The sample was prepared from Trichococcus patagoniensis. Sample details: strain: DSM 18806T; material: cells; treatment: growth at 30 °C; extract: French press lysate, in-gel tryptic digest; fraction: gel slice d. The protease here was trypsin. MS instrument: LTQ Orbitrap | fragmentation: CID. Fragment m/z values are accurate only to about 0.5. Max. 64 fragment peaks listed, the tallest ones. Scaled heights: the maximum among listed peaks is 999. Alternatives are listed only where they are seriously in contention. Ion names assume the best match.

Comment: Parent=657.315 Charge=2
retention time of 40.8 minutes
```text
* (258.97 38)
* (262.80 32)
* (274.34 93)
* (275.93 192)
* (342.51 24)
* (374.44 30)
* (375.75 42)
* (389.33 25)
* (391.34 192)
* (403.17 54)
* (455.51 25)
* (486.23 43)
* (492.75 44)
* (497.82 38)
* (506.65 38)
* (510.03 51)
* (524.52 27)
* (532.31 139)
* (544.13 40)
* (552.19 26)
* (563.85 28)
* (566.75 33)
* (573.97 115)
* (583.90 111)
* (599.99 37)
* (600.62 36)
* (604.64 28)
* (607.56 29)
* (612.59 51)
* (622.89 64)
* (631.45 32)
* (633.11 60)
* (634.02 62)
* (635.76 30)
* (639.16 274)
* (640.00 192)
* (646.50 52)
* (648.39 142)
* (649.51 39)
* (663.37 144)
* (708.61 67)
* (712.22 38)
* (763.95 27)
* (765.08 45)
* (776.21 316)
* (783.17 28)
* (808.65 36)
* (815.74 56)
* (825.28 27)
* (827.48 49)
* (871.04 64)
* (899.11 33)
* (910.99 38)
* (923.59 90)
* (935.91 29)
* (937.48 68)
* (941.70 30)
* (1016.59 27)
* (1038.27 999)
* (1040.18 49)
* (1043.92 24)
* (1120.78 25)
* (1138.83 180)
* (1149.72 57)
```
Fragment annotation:
- 274.34: y2
- 275.93: b2
- 391.34: b3
- 403.17: y3
- 532.31: y4
- 583.90: y9++
- 648.39: parent-H2O++
- 663.37: y5
- 776.21: y6
- 923.59: y7
- 1038.27: y8
Peptide: FQDFLMEEVR
ID confidence: 99%
Calculated monoisotopic mass: 1312.6122 Da
Cleavages seen: 8 of 9
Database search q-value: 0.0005
From protein: Pyruvate-ferredoxin/flavodoxin oxidoreductase (C8U37_108128, A0A2T5IL92)
Location: 1131-1140
Taxon: Trichococcus patagoniensis